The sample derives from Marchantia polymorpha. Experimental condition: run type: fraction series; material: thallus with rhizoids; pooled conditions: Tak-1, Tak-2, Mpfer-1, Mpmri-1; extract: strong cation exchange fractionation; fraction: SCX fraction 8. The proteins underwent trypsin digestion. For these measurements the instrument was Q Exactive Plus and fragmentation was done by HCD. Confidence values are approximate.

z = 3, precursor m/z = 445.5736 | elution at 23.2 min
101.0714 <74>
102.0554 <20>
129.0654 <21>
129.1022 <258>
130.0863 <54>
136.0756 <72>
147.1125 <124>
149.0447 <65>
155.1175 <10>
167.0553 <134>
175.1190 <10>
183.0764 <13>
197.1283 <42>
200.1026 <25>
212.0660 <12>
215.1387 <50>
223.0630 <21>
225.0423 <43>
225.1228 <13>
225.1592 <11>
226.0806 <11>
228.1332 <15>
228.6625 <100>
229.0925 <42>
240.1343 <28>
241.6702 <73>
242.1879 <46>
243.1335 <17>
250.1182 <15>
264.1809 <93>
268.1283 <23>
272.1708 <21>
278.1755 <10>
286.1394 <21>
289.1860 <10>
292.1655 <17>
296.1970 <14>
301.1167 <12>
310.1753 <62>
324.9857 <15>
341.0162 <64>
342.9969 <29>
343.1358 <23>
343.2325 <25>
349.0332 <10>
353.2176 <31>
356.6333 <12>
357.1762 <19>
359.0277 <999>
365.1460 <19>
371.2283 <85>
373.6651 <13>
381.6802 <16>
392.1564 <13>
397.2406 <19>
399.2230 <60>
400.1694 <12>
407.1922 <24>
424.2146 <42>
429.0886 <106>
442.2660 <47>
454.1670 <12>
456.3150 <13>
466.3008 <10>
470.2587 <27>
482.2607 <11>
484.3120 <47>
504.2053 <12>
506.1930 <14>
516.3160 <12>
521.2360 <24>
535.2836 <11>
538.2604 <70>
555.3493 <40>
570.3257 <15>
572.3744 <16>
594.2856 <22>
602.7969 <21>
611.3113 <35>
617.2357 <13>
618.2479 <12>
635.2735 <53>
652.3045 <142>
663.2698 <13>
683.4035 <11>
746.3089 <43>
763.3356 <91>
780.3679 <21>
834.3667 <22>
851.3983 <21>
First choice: LKEIAQNNNYK, almost certain, 99%
PTMs: none | Molecular formula: C58H95N17O19 | Error: -0.0 ppm | Explained intensity: 41% | Backbone bonds with an ion: 10 of 10 | Observed mass: 1333.699 Da | Order taken from the database: none
Peak labels: 101.0714 immonium Q, 102.0554 immonium E, 129.1022 y1-H2O, 130.0863 y1-NH3, 136.0756 immonium Y, 147.1125 y1, 225.1592 b2-NH3, 242.1879 b2, 278.1755 b5^2, 292.1655 y2-H2O, 310.1753 y2, 343.1358 int NNN, 343.2325 a3, 353.2176 b3-H2O, 371.2283 b3, 392.1564 int NNY, 399.2230 b7^2, 407.1922 y3-NH3, 424.2146 y3, 442.2660 int KEIA, 456.3150 a4, 466.3008 b4-H2O, 484.3120 b4, 521.2360 y4-NH3, 538.2604 y4, 555.3493 b5, 602.7969 y10-NH3^2, 611.3113 y10^2, 635.2735 y5-NH3, 652.3045 y5, 683.4035 b6, 763.3356 y6-NH3, 780.3679 y6, 834.3667 y7-NH3, 851.3983 y7